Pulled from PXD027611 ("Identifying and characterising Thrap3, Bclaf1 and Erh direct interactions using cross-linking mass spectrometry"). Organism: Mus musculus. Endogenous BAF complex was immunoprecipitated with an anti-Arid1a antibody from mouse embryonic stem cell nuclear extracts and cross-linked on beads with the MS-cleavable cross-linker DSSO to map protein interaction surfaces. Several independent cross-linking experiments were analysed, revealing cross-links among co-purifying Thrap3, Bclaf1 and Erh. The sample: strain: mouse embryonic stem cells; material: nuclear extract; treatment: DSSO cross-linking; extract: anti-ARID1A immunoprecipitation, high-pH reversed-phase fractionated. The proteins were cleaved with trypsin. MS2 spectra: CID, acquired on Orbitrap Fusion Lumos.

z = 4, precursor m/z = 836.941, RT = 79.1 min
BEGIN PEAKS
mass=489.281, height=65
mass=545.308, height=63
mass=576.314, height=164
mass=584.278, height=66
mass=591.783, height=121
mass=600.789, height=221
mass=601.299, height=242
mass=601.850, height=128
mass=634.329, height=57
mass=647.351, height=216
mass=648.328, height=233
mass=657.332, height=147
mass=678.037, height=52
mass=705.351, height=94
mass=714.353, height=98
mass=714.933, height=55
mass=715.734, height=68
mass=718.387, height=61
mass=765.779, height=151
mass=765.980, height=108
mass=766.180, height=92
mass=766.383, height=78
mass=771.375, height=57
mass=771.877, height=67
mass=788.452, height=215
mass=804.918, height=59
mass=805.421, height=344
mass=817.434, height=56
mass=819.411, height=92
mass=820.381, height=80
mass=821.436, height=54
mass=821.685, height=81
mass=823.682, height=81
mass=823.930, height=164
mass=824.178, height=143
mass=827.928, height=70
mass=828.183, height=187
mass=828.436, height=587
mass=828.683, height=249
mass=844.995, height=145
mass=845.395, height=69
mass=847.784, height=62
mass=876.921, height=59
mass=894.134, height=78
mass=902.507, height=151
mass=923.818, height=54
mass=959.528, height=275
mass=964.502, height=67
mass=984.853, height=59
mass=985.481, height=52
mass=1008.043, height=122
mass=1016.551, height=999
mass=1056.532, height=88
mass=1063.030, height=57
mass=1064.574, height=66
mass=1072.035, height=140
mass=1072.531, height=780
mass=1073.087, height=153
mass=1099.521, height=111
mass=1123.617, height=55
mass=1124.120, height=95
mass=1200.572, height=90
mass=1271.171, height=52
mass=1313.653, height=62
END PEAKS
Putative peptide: SIVHPSYNSNTLNNDIM[Oxidation]LIK[Formyl]LKSAASLNSR
Certainty: tentative, 55%
Alternatives: SIVHPSYNSNTLNNDIM[Oxidation]LIKLK[Formyl]SAASLNSR - doubtful, 35%
These differ only in where the modification sits.
Protein's organism: Bos taurus; Measured neutral mass: 3343.735 Da
Ions assigned under the best match: [(489.281, "y4"), (576.314, "y5 +S"), (647.351, "y6 +A"), (718.387, "y7 +A"), (805.421, "y8 +S"), (601.850, "y11²⁺ +K[Formyl]LK"), (714.933, "y13²⁺ +LI"), (788.452, "y14²⁺ +M[Oxidation]"), (844.995, "y15²⁺ +I"), (902.507, "y16²⁺ +D"), (959.528, "y17²⁺ +N"), (1016.551, "y18²⁺ +N"), (678.037, "y18³⁺"), (1073.087, "y19²⁺ +L"), (715.734, "y19³⁺"), (1123.617, "y20²⁺ +T"), (985.481, "b9"), (1099.521, "b10 +N"), (1200.572, "b11 +T"), (600.789, "b11²⁺"), (1313.653, "b12 +L"), (657.332, "b12²⁺"), (714.353, "b13²⁺ +N"), (771.375, "b14²⁺ +N"), (1072.035, "b19²⁺"), (923.818, "b25³⁺"), (1008.043, "y18-NH3²⁺"), (1064.574, "y19-NH3²⁺"), (591.783, "b11-H2O²⁺"), (648.328, "b12-H2O²⁺"), (705.351, "b13-H2O²⁺"), (820.381, "b15-NH3²⁺"), (876.921, "b16-NH3²⁺"), (1063.030, "b19-H2O²⁺"), (771.877, "b14²⁺ iso1"), (1124.120, "y20²⁺ iso1")]